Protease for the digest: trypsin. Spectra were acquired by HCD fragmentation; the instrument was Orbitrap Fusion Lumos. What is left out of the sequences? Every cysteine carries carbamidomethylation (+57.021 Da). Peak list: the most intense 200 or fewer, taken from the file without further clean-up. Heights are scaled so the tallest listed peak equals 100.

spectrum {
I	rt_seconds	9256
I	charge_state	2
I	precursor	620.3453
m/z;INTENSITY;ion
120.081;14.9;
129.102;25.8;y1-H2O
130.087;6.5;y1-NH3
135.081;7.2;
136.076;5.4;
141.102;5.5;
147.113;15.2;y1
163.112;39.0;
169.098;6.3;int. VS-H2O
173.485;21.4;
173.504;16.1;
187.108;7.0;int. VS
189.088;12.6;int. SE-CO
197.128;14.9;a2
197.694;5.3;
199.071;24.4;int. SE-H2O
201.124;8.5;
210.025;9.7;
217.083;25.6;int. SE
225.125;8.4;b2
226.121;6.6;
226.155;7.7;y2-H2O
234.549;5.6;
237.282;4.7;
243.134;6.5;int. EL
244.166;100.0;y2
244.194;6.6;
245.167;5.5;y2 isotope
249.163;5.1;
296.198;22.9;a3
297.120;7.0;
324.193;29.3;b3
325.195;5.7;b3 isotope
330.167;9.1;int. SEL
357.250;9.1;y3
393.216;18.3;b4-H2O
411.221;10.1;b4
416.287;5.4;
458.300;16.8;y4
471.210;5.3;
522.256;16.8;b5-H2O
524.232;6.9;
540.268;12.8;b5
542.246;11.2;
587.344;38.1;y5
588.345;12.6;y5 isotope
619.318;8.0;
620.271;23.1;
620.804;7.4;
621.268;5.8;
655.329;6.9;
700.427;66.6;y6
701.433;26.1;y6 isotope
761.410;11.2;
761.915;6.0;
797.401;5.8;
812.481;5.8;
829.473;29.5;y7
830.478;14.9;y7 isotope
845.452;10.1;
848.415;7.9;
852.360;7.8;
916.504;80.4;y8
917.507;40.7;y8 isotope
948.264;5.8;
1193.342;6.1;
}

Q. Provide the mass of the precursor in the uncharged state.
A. M = (m/z − 1.00728) × 2 = 1238.676 Da.

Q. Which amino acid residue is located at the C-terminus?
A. Lysine, K.

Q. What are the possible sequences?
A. [-17.0265]-QLVSELETLPK - 0.99

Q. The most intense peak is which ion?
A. The peak at m/z 244.166 is assigned to y2, which represents the last 2 residues (PK), charge 1+.